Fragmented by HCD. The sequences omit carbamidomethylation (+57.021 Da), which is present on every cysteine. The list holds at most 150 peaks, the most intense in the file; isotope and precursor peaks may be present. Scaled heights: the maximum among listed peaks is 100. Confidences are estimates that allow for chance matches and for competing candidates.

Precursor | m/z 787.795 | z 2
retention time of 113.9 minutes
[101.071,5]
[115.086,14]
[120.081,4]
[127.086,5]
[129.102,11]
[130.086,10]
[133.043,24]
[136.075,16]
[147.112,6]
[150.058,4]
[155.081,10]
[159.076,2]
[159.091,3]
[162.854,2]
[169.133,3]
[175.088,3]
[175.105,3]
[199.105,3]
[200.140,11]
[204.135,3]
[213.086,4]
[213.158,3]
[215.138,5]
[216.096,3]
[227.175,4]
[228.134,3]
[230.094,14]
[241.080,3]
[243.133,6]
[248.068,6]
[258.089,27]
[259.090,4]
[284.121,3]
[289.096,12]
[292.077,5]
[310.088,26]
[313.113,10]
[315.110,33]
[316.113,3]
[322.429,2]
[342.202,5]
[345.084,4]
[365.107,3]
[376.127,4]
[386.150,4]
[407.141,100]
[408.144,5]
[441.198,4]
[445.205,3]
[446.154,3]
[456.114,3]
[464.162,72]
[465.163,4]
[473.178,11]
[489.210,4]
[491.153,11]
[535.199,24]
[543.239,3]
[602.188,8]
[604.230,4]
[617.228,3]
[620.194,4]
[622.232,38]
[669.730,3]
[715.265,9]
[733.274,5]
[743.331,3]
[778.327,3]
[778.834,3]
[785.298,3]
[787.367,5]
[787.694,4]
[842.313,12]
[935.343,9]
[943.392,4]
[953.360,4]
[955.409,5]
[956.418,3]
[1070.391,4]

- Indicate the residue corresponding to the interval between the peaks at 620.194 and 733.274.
  A gap of 113.080 fits leucine or isoleucine (L/I), residue mass 113.084.

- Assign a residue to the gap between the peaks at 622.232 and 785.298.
  The gap amounts to 163.066; the matching residue is tyrosine (Y) at residue mass 163.063.

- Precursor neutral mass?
  Multiplying (m/z − 1.00728) by 2 gives a neutral mass of 1573.575 Da.

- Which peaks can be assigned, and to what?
  150.058 [y1] | 310.088 [y2] | 407.141 [y3] | 464.162 [y4] | 535.199 [y5] | 622.232 [y6] | 785.298 [y7] | 842.313 [y8] | 955.409 [y9] | 620.194 [b5] | 733.274 [b6] | 953.360 [b8] | 292.077 [y2-H2O] | 446.154 [y4-H2O] | 602.188 [b5-H2O] | 715.265 [b6-H2O] | 935.343 [b8-H2O] | 127.086 [GP-CO internal] | 155.081 [GP internal] | 159.076 [SA internal] | 216.096 [SAG internal] | 230.094 [PC-CO internal] | 248.068 [SC internal] | 258.089 [PC internal] | 289.096 [CQ internal] | 315.110 [GPC internal] | 376.127 [SCQ internal] | 386.150 [AGPC internal] | 489.210 [SCQL internal] | 491.153 [DSCQ internal] | 101.071 [immonium Q] | 133.043 [immonium C(cam)] | 136.075 [immonium Y] | 259.090 [PC internal 13C] | 316.113 [GPC internal 13C] | 408.144 [y3 13C] | 465.163 [y4 13C] | 956.418 [y9 13C]

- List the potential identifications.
    EDSCQLGYSAGPCM | 0.99

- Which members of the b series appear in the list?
  b5, b6 and b8.